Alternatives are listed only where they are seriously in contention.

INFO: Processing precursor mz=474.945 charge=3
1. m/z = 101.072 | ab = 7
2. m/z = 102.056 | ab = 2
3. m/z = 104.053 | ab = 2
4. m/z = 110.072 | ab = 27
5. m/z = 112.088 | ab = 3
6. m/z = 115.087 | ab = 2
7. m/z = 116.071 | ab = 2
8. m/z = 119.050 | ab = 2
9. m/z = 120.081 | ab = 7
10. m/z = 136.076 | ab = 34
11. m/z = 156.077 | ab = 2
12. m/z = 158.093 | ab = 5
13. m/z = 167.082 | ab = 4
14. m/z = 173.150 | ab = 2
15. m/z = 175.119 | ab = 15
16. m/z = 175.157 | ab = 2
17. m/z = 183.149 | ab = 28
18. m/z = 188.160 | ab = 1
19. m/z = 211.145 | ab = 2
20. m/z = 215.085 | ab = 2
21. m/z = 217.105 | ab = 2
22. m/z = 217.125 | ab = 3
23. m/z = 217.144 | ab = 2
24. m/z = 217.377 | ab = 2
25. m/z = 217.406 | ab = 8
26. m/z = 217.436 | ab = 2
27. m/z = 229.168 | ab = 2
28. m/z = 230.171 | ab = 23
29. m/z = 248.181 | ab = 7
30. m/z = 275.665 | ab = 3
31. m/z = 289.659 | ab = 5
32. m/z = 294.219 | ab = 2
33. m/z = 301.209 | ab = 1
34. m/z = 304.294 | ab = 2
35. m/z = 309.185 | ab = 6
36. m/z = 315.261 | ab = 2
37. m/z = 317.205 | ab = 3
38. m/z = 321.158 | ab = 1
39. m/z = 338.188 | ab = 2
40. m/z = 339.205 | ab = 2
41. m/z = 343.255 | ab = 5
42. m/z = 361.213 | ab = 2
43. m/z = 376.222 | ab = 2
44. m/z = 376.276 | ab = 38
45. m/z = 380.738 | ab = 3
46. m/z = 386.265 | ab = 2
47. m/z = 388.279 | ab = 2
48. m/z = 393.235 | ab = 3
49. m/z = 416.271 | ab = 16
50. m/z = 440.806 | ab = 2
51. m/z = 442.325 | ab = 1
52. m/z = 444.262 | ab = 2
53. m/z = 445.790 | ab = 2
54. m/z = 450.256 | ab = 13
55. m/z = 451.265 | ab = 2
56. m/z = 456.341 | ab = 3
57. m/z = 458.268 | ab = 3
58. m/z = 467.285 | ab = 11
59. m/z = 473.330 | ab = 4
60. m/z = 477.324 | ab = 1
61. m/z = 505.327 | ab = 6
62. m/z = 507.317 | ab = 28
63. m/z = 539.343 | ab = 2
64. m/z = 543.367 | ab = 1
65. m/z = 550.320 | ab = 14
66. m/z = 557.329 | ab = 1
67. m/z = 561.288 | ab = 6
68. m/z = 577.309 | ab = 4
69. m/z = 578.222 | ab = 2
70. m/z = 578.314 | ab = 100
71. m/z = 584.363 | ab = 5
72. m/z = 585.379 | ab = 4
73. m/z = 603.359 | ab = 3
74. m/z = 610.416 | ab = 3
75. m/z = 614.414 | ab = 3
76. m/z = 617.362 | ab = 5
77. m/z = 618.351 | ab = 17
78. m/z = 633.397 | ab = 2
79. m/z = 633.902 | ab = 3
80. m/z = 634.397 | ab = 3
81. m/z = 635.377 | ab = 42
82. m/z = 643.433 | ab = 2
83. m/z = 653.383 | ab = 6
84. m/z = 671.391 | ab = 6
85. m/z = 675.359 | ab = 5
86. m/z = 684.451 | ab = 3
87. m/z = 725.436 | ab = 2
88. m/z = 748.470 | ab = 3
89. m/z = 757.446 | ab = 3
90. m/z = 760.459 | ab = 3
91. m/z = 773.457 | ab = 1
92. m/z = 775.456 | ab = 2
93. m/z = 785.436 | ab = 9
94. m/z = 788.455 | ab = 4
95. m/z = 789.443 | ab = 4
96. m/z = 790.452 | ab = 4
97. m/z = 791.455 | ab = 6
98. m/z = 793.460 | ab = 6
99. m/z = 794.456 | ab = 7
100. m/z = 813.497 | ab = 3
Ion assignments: 376.276 -> y1 +K[+229.1629], 507.317 -> y2 +M, 635.377 -> y3 +Q, 393.235 -> b1 +[+229.1629]-Y, 450.256 -> b2 +G, 578.314 -> b3 +Q, 788.455 -> b5 +PI, 617.362 -> y3-H2O, 618.351 -> y3-NH3, 561.288 -> b3-NH3, 550.320 -> a3, 760.459 -> a5, 183.149 -> int PI-CO, 211.145 -> int PI, 339.205 -> int QPI, 101.072 -> imm. Q, 104.053 -> imm. M, 136.076 -> imm. Y, 230.171 -> cleaved tag
Suggested sequence: [+229.1629]-YGQPIQMK[+229.1629]
Certainty: 0.99
Modified residues: a TMT 6/10/11-plex tag on the N-terminus and a TMT 6/10/11-plex tag on K8; Molecular formula: C59[13C]8H109N13[15N]2O16S; Calculated monoisotopic mass: 1421.8107 Da; Explained intensity: 55%; Cleavages seen: 6 of 7; Protein: Heat shock 70 kDa protein 4L (Hspa4l, F7F2F3); Species: Rattus norvegicus; Observed mass: 1421.813 Da

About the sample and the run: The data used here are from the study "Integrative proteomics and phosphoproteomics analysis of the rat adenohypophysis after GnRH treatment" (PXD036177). The sample originates from Rattus norvegicus. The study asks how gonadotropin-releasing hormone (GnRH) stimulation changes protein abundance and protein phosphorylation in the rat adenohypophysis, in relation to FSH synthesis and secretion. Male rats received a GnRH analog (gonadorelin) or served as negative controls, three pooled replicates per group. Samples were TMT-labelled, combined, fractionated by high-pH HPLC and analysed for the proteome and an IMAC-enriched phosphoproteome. The sample: material: adenohypophysis; multiplexed conditions: negative control and GnRH (gonadorelin) treated. Enzyme used for proteolysis: trypsin. Setup: Q Exactive HF, HCD.